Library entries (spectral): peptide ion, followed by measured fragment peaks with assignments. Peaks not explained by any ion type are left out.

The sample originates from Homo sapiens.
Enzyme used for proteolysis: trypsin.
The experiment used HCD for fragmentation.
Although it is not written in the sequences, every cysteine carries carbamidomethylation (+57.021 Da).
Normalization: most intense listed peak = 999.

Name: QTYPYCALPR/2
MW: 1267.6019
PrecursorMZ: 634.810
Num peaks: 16
101.0716 391 a1
136.0760 898 Imm-Y
158.0928 289 y1-NH3
175.1196 111 y1
212.1033 379 b2-H2O
230.1142 209 b2
255.1463 103 y2-NH3
272.1721 224 y2
375.1664 153 b3-H2O
438.7242 349 y7²⁺
456.2964 104 y4
616.3235 316 y5
625.8051 336 precursor-H2O²⁺
779.3900 183 y6
876.4405 999 y7
1039.5051 262 y8
Estimated probability: 99%

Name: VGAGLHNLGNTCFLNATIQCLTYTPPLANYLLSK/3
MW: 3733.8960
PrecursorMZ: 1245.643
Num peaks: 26
402.1804 30 int IQC
558.3255 64 y10²⁺
623.3791 26 y5
649.3406 26 b7
656.3402 66 int PPLANY
737.4196 65 y6
762.4293 48 b8
808.4509 62 y7
820.4075 62 b16²⁺
861.9321 95 b17-H2O²⁺
862.4204 68 b17-NH3²⁺
933.4959 53 b10
1018.6006 28 y9
1115.6489 999 y10
1194.5745 51 b12
1216.6987 305 y11
1341.6454 53 b13
1379.7633 161 y12
1454.7228 130 b14
1480.7942 118 y13
1568.7614 68 b15
1639.8081 89 b16
1753.9000 53 y15
1853.9309 71 b18
1881.9803 26 y16
1981.9821 55 b19
Estimated probability: 99%